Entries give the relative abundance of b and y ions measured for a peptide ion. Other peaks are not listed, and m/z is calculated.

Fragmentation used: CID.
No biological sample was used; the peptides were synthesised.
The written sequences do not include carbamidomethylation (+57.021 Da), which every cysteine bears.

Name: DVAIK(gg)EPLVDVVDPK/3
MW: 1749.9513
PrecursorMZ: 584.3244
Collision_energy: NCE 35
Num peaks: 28
215.103 17 b2
244.166 15 y2
286.140 18 b3
359.193 4 y3
386.216 4 y7++
399.224 13 b4
458.261 9 y4
490.774 3 b8++
491.284 12 y9++
540.308 11 b9++
555.806 12 y10++
557.329 6 y5
597.822 2 b10++
641.362 5 b5
647.356 11 b11++
672.356 23 y6
676.875 53 y11++
696.890 4 b12++
733.417 45 y12++
754.404 6 b13++
768.935 100 y13++
771.425 12 y7
867.457 2 b7
980.541 4 b8
981.562 4 y9
1079.609 1 b9
1110.604 2 y10
1293.705 3 b11

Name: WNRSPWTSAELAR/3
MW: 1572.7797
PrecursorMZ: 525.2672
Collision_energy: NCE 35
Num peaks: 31
175.119 10 y1
229.119 1 b3++
244.645 2 y4++
246.156 12 y2
272.635 6 b4++
280.164 3 y5++
301.130 3 b2
321.161 6 b5++
323.680 15 y6++
359.240 26 y3
374.203 23 y7++
414.201 33 b6++
457.231 15 b3
464.725 45 b7++
467.243 5 y8++
488.283 82 y4
508.241 60 b8++
515.769 34 y9++
544.263 31 b4
559.320 61 y5
608.281 22 b10++
637.336 18 y11++
641.315 32 b5
646.352 100 y6
664.823 16 b11++
694.357 20 y12++
700.341 8 b12++
747.400 49 y7
827.395 22 b6
928.442 10 b7
933.479 2 y8

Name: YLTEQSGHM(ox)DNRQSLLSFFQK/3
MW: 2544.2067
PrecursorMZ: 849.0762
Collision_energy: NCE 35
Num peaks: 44
275.171 2 y2
277.155 4 b2
378.202 2 b3
385.216 1 y6++
422.240 4 y3
458.712 1 b8++
507.245 2 b4
532.229 1 b9++
569.308 4 y4
589.743 2 b10++
627.354 5 y10++
635.304 4 b5
646.764 7 b11++
656.340 8 y5
684.375 100 y11++
722.336 2 b6
724.815 10 b12++
741.889 10 y12++
769.424 11 y6
779.357 4 b7
788.844 10 b13++
815.406 17 y13++
832.360 13 b14++
882.508 7 y7
883.936 8 y14++
888.902 8 b15++
912.446 21 y15++
916.416 10 b8
945.444 14 b16++
955.963 44 y16++
969.540 5 y8
988.960 13 b17++
1019.992 23 y17++
1062.494 10 b18++
1063.451 4 b9
1084.513 20 y18++
1097.599 5 y9
1135.037 67 y19++
1136.029 38 b19++
1178.478 32 b10
1191.579 8 y20++
1200.058 31 b20++
1367.743 4 y11
1482.770 1 y12

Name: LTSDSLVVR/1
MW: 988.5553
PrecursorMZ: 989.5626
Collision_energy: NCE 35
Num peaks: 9
373.256 2 y3
417.198 1 b4
486.340 4 y4
573.372 100 y5
617.314 2 b6
688.399 3 y6
716.383 3 b7
775.431 2 y7
876.479 1 y8

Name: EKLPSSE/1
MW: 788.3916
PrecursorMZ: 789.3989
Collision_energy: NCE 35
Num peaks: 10
235.092 4 y2
258.145 2 b2
322.124 2 y3
371.229 14 b3
419.177 100 y4
468.282 1 b4
532.261 38 y5
555.314 3 b5
642.346 11 b6
660.356 5 y6